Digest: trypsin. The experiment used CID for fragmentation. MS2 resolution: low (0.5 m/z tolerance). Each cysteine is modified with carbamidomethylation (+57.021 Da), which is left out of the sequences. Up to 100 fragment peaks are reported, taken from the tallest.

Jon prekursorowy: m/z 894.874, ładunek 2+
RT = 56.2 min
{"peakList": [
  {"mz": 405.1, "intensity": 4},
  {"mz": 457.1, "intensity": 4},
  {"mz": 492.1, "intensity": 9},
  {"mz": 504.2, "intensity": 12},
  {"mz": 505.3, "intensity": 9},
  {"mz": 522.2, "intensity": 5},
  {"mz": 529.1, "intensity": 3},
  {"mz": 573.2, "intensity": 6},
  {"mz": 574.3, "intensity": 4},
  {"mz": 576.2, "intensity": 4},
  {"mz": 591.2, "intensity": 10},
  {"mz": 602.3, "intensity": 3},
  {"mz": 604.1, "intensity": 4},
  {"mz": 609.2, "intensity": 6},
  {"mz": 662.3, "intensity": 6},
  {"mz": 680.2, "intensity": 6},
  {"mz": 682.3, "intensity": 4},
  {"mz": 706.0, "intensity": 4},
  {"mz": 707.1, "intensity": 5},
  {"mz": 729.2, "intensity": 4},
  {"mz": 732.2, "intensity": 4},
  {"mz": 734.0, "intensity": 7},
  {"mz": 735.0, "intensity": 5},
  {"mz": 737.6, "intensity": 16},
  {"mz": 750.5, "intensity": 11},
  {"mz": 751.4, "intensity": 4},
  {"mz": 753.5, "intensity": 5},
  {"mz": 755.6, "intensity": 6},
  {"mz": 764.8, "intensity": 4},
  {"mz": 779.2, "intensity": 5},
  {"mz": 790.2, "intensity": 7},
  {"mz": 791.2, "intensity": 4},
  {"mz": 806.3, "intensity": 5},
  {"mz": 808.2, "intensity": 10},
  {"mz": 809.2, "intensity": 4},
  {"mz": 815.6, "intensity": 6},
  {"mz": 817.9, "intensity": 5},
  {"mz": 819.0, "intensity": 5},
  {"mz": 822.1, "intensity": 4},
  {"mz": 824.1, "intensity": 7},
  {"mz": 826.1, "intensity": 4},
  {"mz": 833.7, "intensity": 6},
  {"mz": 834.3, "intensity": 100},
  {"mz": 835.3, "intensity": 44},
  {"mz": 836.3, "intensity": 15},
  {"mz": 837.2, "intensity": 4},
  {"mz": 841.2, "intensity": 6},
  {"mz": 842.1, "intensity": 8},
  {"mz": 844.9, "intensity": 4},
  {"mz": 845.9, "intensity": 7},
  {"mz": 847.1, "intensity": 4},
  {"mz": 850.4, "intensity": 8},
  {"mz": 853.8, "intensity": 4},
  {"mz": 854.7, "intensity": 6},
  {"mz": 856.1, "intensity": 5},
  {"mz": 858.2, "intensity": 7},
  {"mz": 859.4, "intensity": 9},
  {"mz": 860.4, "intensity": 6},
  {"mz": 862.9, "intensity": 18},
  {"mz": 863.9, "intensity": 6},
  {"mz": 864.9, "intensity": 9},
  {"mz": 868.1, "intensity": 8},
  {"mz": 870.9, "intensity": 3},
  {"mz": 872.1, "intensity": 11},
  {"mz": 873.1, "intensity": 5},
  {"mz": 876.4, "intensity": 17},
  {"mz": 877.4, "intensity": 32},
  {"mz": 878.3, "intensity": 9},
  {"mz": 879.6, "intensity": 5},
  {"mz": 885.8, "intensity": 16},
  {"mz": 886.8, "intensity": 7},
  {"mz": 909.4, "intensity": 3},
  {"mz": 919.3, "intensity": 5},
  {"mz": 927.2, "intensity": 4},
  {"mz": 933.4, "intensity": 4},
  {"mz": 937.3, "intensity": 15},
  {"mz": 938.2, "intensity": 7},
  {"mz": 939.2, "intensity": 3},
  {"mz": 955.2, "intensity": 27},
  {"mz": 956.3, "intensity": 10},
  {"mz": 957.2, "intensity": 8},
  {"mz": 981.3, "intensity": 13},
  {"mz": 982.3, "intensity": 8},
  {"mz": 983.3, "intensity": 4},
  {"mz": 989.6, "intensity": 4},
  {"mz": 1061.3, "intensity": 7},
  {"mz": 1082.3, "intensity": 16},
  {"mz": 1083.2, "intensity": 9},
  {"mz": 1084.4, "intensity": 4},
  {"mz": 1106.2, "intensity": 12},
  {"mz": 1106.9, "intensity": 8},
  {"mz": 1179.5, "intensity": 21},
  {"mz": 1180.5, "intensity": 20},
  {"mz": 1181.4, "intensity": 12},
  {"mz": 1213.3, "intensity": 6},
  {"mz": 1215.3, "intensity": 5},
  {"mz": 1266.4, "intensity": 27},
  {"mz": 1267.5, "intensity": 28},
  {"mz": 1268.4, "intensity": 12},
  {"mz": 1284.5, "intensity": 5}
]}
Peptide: LFEDAMTM[Oxidation]PGGMGEMR
Confidence: near certain
Modifications: oxidation on M8
Calculated monoisotopic mass: 1787.7351 Da
Bonds covered: 7 of 15
Ion assignments: 492.1 [y4] | 576.2 [b5] | 680.2 [y6] | 707.1 [b6] | 790.2 [b7-18] | 791.2 [b7-18 13C] | 808.2 [b7] | 809.2 [b7 13C] | 834.3 [y8] | 835.3 [y8 13C] | 885.8 [parent-18(2+)] | 937.3 [b8-18] | 938.2 [b8-18 13C] | 955.2 [b8] | 956.3 [b8 13C] | 981.3 [y9] | 982.3 [y9 13C] | 1082.3 [y10] | 1083.2 [y10 13C] | 1213.3 [y11] | 1284.5 [y12]